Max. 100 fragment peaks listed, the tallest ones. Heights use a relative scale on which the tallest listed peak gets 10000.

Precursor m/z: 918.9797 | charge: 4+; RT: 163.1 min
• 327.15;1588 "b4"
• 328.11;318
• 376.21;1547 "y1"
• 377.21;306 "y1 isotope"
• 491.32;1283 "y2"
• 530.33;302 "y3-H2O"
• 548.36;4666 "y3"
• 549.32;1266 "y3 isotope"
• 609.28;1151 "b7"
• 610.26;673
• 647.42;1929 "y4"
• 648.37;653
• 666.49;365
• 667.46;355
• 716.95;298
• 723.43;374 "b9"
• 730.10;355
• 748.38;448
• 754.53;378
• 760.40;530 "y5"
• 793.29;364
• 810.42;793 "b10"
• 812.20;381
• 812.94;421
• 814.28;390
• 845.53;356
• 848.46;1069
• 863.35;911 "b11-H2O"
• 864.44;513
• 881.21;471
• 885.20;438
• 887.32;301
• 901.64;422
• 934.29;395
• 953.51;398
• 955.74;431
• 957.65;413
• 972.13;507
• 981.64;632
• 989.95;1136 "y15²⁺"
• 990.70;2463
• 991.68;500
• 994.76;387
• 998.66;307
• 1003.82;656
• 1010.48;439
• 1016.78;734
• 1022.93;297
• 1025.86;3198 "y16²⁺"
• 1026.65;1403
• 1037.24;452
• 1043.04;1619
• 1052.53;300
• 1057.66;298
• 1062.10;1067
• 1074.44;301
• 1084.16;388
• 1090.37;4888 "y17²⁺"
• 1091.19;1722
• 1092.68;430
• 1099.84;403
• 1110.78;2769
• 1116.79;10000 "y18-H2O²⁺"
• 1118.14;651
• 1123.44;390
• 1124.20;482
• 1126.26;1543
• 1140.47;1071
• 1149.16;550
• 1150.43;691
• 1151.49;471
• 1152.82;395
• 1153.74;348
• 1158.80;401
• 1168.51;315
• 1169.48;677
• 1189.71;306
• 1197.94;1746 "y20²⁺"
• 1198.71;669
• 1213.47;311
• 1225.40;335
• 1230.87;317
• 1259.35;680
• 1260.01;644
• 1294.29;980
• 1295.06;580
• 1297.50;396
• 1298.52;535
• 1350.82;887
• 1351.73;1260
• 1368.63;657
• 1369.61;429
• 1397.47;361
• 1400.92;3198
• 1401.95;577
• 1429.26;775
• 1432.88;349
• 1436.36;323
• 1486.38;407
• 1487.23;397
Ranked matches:
1. (+42.01)-AAAAPNAGGSAPETAGSAEAPLQYSLLLQYLVGDK(+229.16) (prob. 0.99)
Formula: C160[13C]4H259N40[15N]O54
Explained intensity: 42%
Bonds covered: 13 of 34
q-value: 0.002
From protein: Mitochondrial import inner membrane translocase subunit Tim22 (TIMM22, Q9Y584)
Position in protein: 2-36
Precursor neutral mass: 3671.890 Da
Order not fixed by the main ion series: A1-A4, P5-A7, A11-A15, G16-A18, P21-Y30

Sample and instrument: organism=Homo sapiens. Sample details: fraction: 17. Peptides were produced with trypsin as the protease. Spectra were recorded on Orbitrap Fusion Lumos using CID fragmentation. The fragment scans are low resolution (about ±0.5 m/z).